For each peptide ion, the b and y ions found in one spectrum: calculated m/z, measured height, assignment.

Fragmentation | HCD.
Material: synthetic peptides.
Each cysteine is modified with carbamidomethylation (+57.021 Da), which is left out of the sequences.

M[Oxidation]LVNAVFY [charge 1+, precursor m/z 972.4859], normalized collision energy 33
261.127|62 b2
329.150|10 y2
360.195|81 b3
474.238|16 b4
545.275|100 b5
644.344|14 b6

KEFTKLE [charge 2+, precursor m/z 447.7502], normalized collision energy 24
148.060|45 y1
258.145|6 b2
261.145|27 y2
374.224|23 b6++
389.239|9 y3
405.213|3 b3
490.287|22 y4
506.261|13 b4
634.356|35 b5
637.356|82 y5
747.440|35 b6
766.398|100 y6

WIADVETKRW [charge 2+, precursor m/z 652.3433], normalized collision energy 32
205.097|10 y1
300.171|14 b2
361.198|3 y2
371.208|2 b3
409.730|3 y6++
467.243|2 y7++
486.235|2 b4
489.293|2 y3
502.762|11 y8++
550.298|1 b9++
559.304|8 y9++
590.341|9 y4
719.383|17 y5
818.452|30 y6
933.479|21 y7
1004.516|100 y8
1099.589|3 b9
1117.600|12 y9

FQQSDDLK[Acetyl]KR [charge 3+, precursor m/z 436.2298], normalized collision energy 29
175.119|48 y1
237.163|7 y3++
276.134|45 b2
293.705|57 y4++
303.214|44 y2
351.219|52 y5++
404.193|7 b3
408.732|28 y6++
452.248|100 y7++
473.319|74 y3
516.278|43 y8++
580.307|11 y9++
586.404|49 y4
701.430|38 y5
816.457|32 y6
903.489|47 y7

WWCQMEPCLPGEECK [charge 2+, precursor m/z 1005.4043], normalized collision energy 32
307.143|9 y2
373.166|16 b2
436.186|5 y3
533.197|10 b3
565.229|2 y4
622.250|5 y5
661.255|4 b4
719.303|100 y6
792.296|5 b5
832.387|12 y7
921.338|3 b6
992.418|4 y8
1089.470|73 y9
1218.513|9 y10
1349.553|8 y11
1477.612|2 y12
1637.643|3 y13

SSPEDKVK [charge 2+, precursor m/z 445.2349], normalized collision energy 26
147.113|3 y1
175.071|15 b2
358.203|100 y6++
374.276|2 y3
401.719|8 y7++
489.303|3 y4
618.346|4 y5
715.398|39 y6
743.357|2 b7

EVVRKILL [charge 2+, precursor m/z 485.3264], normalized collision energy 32
132.102|39 y1
229.118|28 b2
245.186|72 y2
328.187|4 b3
363.237|36 b6++
371.271|7 y6++
419.779|48 b7++
420.805|15 y7++
484.288|11 b4
486.365|4 y4
612.383|88 b5
642.466|18 y5
725.467|100 b6
741.535|84 y6
838.551|31 b7
840.603|7 y7

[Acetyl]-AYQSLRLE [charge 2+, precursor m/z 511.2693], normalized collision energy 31
148.060|12 y1
261.145|10 y2
277.118|13 b2
373.214|3 y6++
405.177|2 b3
417.246|20 y3
454.745|5 y7++
492.209|2 b4
530.330|25 y4
617.362|100 y5
745.420|45 y6
761.394|13 b6
874.478|3 b7
908.484|6 y7

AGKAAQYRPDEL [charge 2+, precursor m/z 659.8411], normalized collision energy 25
257.161|24 b3
328.198|63 b4
399.235|30 b5
473.224|26 y4
496.246|73 y8++
527.294|10 b6
529.773|41 b10++
594.294|27 b11++
595.812|35 y10++
624.323|25 y11++
629.325|20 y5
690.357|15 b7
792.389|38 y6
846.458|27 b8
920.447|46 y7
991.484|100 y8
1062.521|87 y9

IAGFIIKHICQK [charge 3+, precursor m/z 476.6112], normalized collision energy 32
147.113|15 y1
185.128|27 b2
242.150|6 b3
275.171|7 y2
343.176|3 y5++
389.218|18 b4
407.224|8 y6++
435.202|30 y3
463.766|12 y7++
502.302|7 b5
520.308|16 y8++
548.286|19 y4
593.842|12 y9++
622.353|62 y10++
657.871|100 y11++
685.345|43 y5
813.440|39 y6
880.540|6 b8
926.524|35 y7
1039.608|8 y8

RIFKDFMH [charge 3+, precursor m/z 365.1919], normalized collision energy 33
156.077|100 y1
270.192|33 b2
287.117|26 y2
330.695|5 b5++
404.229|2 b6++
417.261|22 b3
434.186|7 y3
545.356|8 b4
549.213|12 y4
660.383|9 b5

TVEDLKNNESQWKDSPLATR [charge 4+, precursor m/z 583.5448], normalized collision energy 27
175.119|4 y1
201.123|45 b2
276.167|4 y2
279.174|22 y5++
322.690|5 y6++
330.166|3 b3
347.204|21 y3
445.193|6 b4
460.288|10 y4
557.341|35 y5
565.770|2 b10++
591.967|2 y15+++
592.280|2 b15+++
624.630|2 b16+++
629.662|9 y16+++
644.373|18 y6
662.325|6 b17+++
668.004|11 y17+++
686.004|3 b18+++
711.019|100 y18+++
744.041|10 y19+++
759.400|38 y7
766.379|2 y13++
823.400|7 y14++
887.448|3 y15++
887.916|6 b15++
1130.532|4 b10

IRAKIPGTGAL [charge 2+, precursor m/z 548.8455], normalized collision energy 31
132.102|16 y1
203.139|13 y2
260.160|5 y3
270.192|7 b2
340.234|4 b6++
361.208|4 y4
419.269|17 b8++
447.780|16 b9++
483.298|85 b10++
492.303|21 y10++
515.282|100 y6
582.409|92 b5
628.366|5 y7
736.483|16 b7
827.499|4 y9
837.531|7 b8
894.552|12 b9
965.589|11 b10
983.600|3 y10

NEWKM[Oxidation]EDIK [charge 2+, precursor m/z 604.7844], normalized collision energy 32
147.113|49 y1
244.093|36 b2
260.197|100 y2
375.224|7 y3
390.202|2 y6++
430.172|20 b3
475.190|2 b7++
483.242|22 y7++
504.266|7 y4
547.763|5 y8++
558.267|3 b4
651.302|24 y5
705.302|3 b5
779.397|23 y6
834.345|3 b6
949.372|25 b7
965.476|25 y7
1062.456|3 b8
1094.519|2 y8